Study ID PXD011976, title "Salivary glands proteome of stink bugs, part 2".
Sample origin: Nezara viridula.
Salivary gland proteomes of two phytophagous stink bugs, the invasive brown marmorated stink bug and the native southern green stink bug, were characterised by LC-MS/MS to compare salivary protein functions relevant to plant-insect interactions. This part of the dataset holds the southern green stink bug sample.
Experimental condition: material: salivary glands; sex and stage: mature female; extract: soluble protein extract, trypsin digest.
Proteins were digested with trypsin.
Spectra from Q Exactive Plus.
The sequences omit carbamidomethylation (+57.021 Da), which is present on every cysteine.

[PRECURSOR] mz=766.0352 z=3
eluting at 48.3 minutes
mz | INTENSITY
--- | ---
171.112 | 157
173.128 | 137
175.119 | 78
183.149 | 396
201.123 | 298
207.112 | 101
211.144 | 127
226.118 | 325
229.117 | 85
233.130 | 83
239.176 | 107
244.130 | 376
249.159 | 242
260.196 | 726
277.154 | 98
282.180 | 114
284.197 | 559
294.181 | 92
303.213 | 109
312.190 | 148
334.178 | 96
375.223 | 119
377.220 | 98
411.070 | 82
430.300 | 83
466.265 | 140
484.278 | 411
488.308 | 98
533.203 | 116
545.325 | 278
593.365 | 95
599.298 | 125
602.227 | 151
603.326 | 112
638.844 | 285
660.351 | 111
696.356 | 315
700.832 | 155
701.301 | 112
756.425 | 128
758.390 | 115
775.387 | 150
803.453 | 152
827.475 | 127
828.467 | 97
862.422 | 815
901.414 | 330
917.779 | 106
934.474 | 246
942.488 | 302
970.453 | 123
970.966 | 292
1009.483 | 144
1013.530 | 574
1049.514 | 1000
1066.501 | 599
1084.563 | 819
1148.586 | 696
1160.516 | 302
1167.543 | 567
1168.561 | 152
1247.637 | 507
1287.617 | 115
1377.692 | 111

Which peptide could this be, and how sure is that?
ISVTGCDVSPLTGFSDDGLDLK, 0.99

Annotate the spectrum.
173.128 a2; 201.123 b2; 260.196 y2; 282.180 b3-H2O; 294.181 internal PLT-H2O; 312.190 internal PLT; 375.223 y3; 488.308 y4; 545.325 y5; 660.351 y6; 775.387 y7; 862.422 y8; 901.414 b9-H2O; 1009.483 y9; 1066.501 y10; 1167.543 y11; 1287.617 b13; 1377.692 y13

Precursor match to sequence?
The expected m/z is 766.0386, making the error -4.5 ppm.

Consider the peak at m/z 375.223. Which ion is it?
The peak at m/z 375.223 belongs to y3, i.e. the last 3 residues (DLK), charge 1+.